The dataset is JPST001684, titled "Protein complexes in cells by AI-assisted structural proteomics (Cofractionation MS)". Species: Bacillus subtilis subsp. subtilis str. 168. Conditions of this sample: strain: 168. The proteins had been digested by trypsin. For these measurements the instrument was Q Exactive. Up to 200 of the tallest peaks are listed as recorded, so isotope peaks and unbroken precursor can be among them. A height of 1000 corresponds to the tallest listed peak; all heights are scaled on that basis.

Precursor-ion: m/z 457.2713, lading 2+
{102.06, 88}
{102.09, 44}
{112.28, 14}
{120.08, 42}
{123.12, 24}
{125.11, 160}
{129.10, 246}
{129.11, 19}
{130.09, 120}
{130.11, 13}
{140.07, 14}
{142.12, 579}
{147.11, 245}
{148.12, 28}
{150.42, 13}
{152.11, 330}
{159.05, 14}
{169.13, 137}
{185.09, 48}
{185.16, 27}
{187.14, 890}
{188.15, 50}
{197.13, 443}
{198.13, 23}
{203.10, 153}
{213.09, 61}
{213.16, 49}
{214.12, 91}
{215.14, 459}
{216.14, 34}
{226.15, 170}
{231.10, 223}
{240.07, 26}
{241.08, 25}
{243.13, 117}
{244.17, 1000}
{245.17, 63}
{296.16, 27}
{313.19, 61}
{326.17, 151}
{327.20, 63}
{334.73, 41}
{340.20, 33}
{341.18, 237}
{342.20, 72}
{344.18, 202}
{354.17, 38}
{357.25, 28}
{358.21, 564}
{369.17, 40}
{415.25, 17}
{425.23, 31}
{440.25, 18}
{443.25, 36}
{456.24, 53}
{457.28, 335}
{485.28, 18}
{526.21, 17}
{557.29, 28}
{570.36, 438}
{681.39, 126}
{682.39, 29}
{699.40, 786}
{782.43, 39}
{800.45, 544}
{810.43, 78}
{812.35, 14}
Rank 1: LTELVNPK - 99%
Calculated mass: 912.5280 Da | Error: +0.0 ppm | Species: Bacillus subtilis | Measured neutral mass: 912.528 Da | Order not fixed by the main ion series: L4-V5
Assigned peaks:
y2 244.17
a2 187.14
y6 699.40
y3 358.21
y7 800.45
b2 215.14
b2-H2O 197.13
y5 570.36
y1-H2O 129.10
y1 147.11
y3-NH3 341.18
internal-TE 231.10
b3 344.18
y2-H2O 226.15
internal-TE-CO 203.10
b3-H2O 326.17
y6-H2O 681.39
y1-NH3 130.09
internal-EL 243.13
internal-VN 214.12
immonium E 102.06
y2 13C 245.17
internal-LVN 327.20
internal-TE-H2O 213.09
internal-ELVN 456.24
a2 13C 188.15
internal-LV 213.16
y7-H2O 782.43
internal-TELV 443.25
b2 13C 216.14
y3-H2O 340.20
y1 13C 148.12
internal-LV-CO 185.16
b2-H2O 13C 198.13
y4-NH3 440.25
y1-H2O 13C 130.11